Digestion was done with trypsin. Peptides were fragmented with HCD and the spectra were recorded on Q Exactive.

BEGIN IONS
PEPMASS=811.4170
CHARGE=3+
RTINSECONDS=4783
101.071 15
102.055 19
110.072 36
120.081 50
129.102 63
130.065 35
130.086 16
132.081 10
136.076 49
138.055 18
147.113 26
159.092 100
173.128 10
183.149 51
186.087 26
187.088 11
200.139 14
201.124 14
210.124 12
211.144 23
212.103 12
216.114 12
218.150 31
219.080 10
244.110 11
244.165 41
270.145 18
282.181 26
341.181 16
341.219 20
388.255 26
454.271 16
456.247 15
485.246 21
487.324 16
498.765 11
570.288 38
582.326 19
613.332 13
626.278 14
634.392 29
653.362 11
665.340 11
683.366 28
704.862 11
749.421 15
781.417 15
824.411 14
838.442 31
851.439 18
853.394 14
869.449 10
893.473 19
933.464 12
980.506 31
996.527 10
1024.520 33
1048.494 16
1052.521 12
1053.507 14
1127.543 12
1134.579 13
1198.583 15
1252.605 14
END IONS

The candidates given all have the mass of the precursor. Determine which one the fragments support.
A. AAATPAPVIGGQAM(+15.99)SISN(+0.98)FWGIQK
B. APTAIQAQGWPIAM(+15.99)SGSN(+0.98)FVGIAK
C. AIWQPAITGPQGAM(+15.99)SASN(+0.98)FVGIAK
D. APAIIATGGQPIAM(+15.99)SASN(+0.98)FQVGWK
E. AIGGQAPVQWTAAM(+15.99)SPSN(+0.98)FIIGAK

Answer: B
Looking at matched b and y ions, we get 2 for A, 20 for B, 7 for C, 1 for D and 4 for E.

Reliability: 99%
Labelled peaks: immonium W (159.092); y1-H2O (129.102); PI-CO internal (183.149); immonium F (120.081); y5++ (244.165); b10 (1024.520); y2 (218.150); b9 (838.442); y10 (980.506); y6 (634.392); QG internal (186.087); y1 (147.113); y4 (388.255); PIA internal (282.181); PI internal (211.144); VGIA internal (341.219); b6 (582.326); y9 (893.473); b3 (270.145); y5 (487.324); b4 (341.181); y1-NH3 (130.086); b5 (454.271); b8 (781.417); immonium Q (101.071); y7 (749.421); y12 (1198.583); y2-H2O (200.139); y2-NH3 (201.124); y12-CH4SO (1134.579); y11 (1127.543); GW-CO internal (216.114); y14++ (704.862); b7 (653.362); GW internal (244.110); a10 (996.527); AM(+15.99) internal (219.080)